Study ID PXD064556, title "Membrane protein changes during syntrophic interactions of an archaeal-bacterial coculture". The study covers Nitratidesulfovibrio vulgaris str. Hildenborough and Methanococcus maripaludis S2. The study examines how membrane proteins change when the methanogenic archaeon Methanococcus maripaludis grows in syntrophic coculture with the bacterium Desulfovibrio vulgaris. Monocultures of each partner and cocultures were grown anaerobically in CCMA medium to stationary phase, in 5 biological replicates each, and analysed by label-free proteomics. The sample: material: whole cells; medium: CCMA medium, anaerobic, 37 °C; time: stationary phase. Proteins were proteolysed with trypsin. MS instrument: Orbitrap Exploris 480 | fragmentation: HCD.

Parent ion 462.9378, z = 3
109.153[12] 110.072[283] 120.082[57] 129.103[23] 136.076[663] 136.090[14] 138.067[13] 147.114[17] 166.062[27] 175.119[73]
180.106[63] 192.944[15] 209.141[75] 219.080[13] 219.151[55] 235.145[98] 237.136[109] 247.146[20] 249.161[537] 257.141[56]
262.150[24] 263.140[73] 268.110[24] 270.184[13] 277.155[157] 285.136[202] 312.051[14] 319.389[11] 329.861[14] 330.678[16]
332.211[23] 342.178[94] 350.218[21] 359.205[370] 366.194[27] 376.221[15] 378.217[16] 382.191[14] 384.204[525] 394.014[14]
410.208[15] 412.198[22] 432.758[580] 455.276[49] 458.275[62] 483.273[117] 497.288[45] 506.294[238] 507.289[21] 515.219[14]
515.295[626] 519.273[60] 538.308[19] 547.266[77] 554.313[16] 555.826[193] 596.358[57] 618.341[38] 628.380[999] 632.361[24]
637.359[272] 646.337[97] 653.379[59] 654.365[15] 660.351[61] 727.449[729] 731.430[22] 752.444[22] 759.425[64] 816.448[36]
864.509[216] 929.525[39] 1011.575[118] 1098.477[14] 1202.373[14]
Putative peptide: LYVFHVLGVPSR, 0.99
Modifications: none | Elemental formula: C67H103N17O15 | Monoisotopic mass: 1385.7820 Da | Precursor mass error: +6.9 ppm | Explained intensity: 91% | Bond coverage: 11 of 11 | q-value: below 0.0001 | Protein match: Universal stress protein family (DVU_0261, Q72FF3) | Protein positions: 33-44 | Neutral mass: 1385.792 Da | Order taken from the database: none
Ion assignments: 628.380 -> y6+; 727.449 -> y7+; 136.076 -> immonium Y; 515.295 -> y5+; 432.758 -> y8++; 249.161 -> a2+; 384.204 -> internal-VFH; 359.205 -> y3+; 110.072 -> immonium H; 637.359 -> y11++; 506.294 -> y9++; 864.509 -> y8+; 285.136 -> internal-FH; 555.826 -> y10++; 277.155 -> b2+; 1011.575 -> y9+; 483.273 -> internal-VFHV; 237.136 -> internal-HV; 235.145 -> internal-YV-CO; 342.178 -> y3-NH3+; 547.266 -> internal-YVFH; 209.141 -> internal-HV-CO; 263.140 -> internal-YV; 175.119 -> y1+; 759.425 -> b6+; 180.106 -> y3++; 458.275 -> y4+; 660.351 -> b5+; 120.082 -> immonium F; 257.141 -> internal-FH-CO; 219.151 -> internal-VF-CO; 497.288 -> y5-H2O+; 929.525 -> b8+; 632.361 -> a5+; 262.150 -> y2+; 731.430 -> a6+; 350.218 -> internal-HVL; 247.146 -> internal-VF; 330.678 -> b5++; 376.221 -> b3+; 410.208 -> internal-YVF; 270.184 -> internal-VLG